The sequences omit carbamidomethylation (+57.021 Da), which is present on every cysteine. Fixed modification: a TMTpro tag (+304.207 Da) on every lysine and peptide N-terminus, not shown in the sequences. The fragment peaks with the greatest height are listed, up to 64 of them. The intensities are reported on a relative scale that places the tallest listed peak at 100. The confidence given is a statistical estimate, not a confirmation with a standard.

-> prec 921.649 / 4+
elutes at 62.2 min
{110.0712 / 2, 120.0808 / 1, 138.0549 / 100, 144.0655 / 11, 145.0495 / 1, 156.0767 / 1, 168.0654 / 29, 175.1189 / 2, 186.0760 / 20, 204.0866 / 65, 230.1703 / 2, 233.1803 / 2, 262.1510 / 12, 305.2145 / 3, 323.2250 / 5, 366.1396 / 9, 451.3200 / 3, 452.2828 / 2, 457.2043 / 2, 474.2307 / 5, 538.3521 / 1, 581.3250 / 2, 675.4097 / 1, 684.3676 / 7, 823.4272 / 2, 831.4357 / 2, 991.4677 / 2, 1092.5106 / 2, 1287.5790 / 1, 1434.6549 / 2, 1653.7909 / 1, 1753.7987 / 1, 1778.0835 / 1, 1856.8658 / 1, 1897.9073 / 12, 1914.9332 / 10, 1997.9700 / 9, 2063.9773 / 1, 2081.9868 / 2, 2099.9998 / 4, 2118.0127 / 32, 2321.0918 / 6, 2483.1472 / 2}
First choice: FENQTCFPLPDSR carrying about 1769 Da of N-glycan of unsettled composition [highly likely]
Observed mass: 3682.567 Da
Identified fragments:
{110.0712 / 2 ?, 120.0808 / 1 F immonium, 138.0549 / 100 oxonium HexNAc fragment, 144.0655 / 11 oxonium HexNAc fragment, 145.0495 / 1 ?, 156.0767 / 1 ?, 168.0654 / 29 oxonium HexNAc-2H2O, 175.1189 / 2 y1+, 186.0760 / 20 oxonium HexNAc-H2O, 204.0866 / 65 oxonium HexNAc, 230.1703 / 2 ?, 233.1803 / 2 ?, 262.1510 / 12 y2+, 305.2145 / 3 cleaved tag, 323.2250 / 5 ?, 366.1396 / 9 oxonium HexHexNAc, 451.3200 / 3 ?, 452.2828 / 2 b1+, 457.2043 / 2 y4-NH3+, 474.2307 / 5 y4+, 538.3521 / 1 ?, 581.3250 / 2 b2+, 675.4097 / 1 ?, 684.3676 / 7 y6+, 823.4272 / 2 b4+, 831.4357 / 2 y7+, 991.4677 / 2 y8+, 1092.5106 / 2 y9+, 1287.5790 / 1 ?, 1434.6549 / 2 ?, 1653.7909 / 1 b11+, 1753.7987 / 1 ?, 1778.0835 / 1 ?, 1856.8658 / 1 ?, 1897.9073 / 12 ?, 1914.9332 / 10 Y0+, 1997.9700 / 9 ?, 2063.9773 / 1 ?, 2081.9868 / 2 ?, 2099.9998 / 4 ?, 2118.0127 / 32 Y1+, 2321.0918 / 6 Y2+, 2483.1472 / 2 Y3+}

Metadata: Source organism: Rattus norvegicus. Experimental condition: material: hippocampus; time: aged (70 weeks old at start); tmt mix: ethanol gavage and water gavage rats; fraction: 20. The digest was prepared with trypsin. The instrument in this experiment was Q Exactive HF.